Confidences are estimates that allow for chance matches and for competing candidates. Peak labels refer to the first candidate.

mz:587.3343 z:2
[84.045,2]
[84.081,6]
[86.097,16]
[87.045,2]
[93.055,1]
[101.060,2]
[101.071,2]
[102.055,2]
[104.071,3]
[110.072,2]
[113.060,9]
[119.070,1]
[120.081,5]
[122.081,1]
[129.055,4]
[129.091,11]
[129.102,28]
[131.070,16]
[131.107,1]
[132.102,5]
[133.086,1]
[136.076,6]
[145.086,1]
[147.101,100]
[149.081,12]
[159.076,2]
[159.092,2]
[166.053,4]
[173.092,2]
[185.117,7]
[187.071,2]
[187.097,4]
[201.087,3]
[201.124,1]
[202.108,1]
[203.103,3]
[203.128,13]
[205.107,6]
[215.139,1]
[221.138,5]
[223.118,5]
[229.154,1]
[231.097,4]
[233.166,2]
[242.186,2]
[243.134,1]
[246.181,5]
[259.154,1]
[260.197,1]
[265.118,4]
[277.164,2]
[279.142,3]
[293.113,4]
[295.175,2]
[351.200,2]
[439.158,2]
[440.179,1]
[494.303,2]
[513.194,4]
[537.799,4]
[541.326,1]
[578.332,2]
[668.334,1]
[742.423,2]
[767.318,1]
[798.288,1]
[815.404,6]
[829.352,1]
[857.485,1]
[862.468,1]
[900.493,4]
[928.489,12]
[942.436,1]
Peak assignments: 246.181 (y2 +KV) | 494.303 (y8++) | 187.071 (b2 +GE) | 668.334 (b6) | 815.404 (b7 +F) | 928.489 (b8 +L) | 229.154 (y2-NH3) | 159.076 (a2) | 900.493 (a8) | 578.332 (parent-H2O++) | 84.045 (imm(E-H2O)) | 84.081 (imm(K-NH3)) | 86.097 (imm(L/I)) | 102.055 (imm(E)) | 120.081 (imm(F))
Best hit: GEPRDIFLKV
Estimated confidence: strong
Other candidates: none
Chemical formula: C54H88N14O15 | Monoisotopic mass: 1172.6554 Da | Precursor mass error: -1.1 ppm | Share of listed intensity explained: 18% | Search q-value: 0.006 | Source protein: Nephrocystin-4 (NPHP4, O75161) | Position in protein: 1189-1198 | Organism: Homo sapiens | Observed mass: 1172.654 Da

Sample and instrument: Biological source: Homo sapiens. The sample: strain: HMy2.C1R transfected with HLA-B*40:02; material: B lymphoblastoid cells; extract: HLA class I-bound peptides (W6/32 immunoaffinity, acid elution). These peptides were analyzed without prior protease digestion. Spectra from Q Exactive, fragmentation method HCD.